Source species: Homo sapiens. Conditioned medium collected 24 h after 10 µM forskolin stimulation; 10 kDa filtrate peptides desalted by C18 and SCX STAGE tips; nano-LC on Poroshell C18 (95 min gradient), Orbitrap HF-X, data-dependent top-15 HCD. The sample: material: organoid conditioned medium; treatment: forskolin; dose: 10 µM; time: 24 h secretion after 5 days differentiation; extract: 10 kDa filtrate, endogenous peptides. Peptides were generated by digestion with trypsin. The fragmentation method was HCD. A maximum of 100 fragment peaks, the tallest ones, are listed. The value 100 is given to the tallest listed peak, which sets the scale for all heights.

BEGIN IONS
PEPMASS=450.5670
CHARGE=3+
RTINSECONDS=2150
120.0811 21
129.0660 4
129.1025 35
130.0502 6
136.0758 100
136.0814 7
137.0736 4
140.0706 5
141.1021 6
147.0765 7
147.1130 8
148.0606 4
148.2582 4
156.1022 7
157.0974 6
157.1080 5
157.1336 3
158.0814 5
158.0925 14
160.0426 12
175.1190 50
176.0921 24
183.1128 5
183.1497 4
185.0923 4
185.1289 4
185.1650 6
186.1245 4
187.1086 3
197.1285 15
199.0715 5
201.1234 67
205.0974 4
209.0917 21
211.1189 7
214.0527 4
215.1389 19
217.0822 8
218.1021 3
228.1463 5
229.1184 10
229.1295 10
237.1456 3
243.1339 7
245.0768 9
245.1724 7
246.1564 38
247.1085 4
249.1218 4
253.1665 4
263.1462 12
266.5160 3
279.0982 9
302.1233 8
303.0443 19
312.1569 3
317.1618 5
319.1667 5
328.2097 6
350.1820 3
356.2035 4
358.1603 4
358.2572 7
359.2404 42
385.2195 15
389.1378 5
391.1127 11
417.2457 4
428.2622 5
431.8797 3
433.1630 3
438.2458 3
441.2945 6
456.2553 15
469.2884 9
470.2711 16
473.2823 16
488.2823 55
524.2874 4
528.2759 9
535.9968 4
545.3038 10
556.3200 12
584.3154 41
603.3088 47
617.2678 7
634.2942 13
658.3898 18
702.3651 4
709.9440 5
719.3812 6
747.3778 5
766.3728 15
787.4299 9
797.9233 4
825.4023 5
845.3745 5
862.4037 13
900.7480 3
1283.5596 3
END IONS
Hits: {"DIRAQYDELAR": "firm, 99%"}
Modified residues: none
Elemental formula: C57H92N18O20
Calculated monoisotopic mass: 1348.6735 Da
Cleavages seen: 9 of 10
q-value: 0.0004
Source protein: Keratin, type I cytoskeletal 18 (KRT18, P05783)
Taxon: Homo sapiens
Neutral mass: 1348.679 Da
Order not fixed by the main ion series: D1-I2
Assignments: imm Y at 136.08, y1-18 at 157.11, LA-28 internal at 157.13, y1-17 at 158.09, y1 at 175.12, LA internal at 185.13, a2 at 201.12, EL-28 internal at 215.14, DE-28 internal at 217.08, y2-18 at 228.15, b2 at 229.12, y2-17 at 229.13, EL internal at 243.13, DE internal at 245.08, y2 at 246.16, YD internal at 279.10, RAQ internal at 356.20, DEL internal at 358.16, y3 at 359.24, b3 at 385.22, a4 at 428.26, b4-18 at 438.25, b4 at 456.26, IRAQ internal at 469.29, y4-18 at 470.27, y4 at 488.28, a5 at 556.32, b5 at 584.32, y5 at 603.31, a6 at 719.38, b6 at 747.38, y6 at 766.37, b7-17 at 845.37, b7 at 862.40